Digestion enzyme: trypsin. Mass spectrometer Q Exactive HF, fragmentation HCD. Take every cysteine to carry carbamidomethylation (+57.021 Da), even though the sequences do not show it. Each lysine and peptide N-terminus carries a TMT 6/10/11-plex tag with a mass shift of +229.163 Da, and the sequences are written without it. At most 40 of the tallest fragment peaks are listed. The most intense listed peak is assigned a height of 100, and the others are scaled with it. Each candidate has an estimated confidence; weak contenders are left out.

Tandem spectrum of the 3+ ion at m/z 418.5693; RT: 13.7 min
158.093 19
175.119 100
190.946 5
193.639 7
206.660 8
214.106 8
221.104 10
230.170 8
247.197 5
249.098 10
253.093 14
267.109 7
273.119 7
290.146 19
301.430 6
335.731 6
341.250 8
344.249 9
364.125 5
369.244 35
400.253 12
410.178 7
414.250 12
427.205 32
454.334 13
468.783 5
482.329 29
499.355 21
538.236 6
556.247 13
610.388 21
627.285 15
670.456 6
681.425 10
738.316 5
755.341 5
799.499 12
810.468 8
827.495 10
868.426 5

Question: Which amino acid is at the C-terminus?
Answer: Arginine, symbol R.

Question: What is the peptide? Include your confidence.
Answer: RLQAEHDR
Conf.: 0.99
Competing matches: -

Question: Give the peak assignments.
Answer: 158.093 -> y1-NH3; 175.119 -> y1; 193.639 -> b1++; 214.106 -> y3++; 230.170 -> cleaved tag; 249.098 -> EH-H2O internal; 253.093 -> HD internal; 267.109 -> EH internal; 273.119 -> y2-NH3; 290.146 -> y2; 410.178 -> y3-NH3; 414.250 -> b5++; 427.205 -> y3; 482.329 -> b2-NH3; 499.355 -> b2; 538.236 -> y4-H2O; 556.247 -> y4; 610.388 -> b3-NH3; 627.285 -> y5; 681.425 -> b4-NH3; 738.316 -> y6-NH3; 755.341 -> y6; 799.499 -> a5; 810.468 -> b5-NH3; 827.495 -> b5; 868.426 -> y7

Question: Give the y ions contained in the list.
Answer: y1, y2, y3, y4, y5, y6 and y7.

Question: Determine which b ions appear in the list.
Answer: b1, b2 and b5.

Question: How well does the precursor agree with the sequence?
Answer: Calc. m/z 418.5686, error +1.7 ppm.